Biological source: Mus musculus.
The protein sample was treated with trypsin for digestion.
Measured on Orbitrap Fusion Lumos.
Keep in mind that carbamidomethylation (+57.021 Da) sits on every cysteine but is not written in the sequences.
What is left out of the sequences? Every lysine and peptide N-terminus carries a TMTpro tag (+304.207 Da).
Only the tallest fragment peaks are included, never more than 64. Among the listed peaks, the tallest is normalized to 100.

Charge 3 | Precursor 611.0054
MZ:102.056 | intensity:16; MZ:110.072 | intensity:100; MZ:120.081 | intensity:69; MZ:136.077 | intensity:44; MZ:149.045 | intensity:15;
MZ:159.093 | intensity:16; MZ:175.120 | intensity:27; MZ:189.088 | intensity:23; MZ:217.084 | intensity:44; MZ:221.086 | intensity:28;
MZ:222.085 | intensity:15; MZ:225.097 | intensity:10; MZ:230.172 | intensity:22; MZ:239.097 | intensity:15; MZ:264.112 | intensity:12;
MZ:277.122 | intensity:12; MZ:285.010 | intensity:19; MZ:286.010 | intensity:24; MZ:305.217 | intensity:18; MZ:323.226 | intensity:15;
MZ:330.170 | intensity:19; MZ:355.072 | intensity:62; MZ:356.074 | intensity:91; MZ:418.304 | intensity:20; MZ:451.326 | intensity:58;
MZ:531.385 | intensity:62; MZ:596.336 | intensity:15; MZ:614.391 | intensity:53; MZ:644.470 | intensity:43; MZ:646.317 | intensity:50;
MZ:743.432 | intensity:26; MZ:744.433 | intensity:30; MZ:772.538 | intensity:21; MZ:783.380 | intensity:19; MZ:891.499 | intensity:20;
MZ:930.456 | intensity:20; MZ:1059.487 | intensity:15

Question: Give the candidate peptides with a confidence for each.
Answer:
#1 LLIQEFHSSPAER - 90%

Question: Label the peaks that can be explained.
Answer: imm E 102.056, imm H 110.072, imm F 120.081, y1 175.120, tag ion 305.217, b1 418.304, b2 531.385, b3 644.470, y6 646.317, b4 772.538, y7 783.380, y8 930.456, y9 1059.487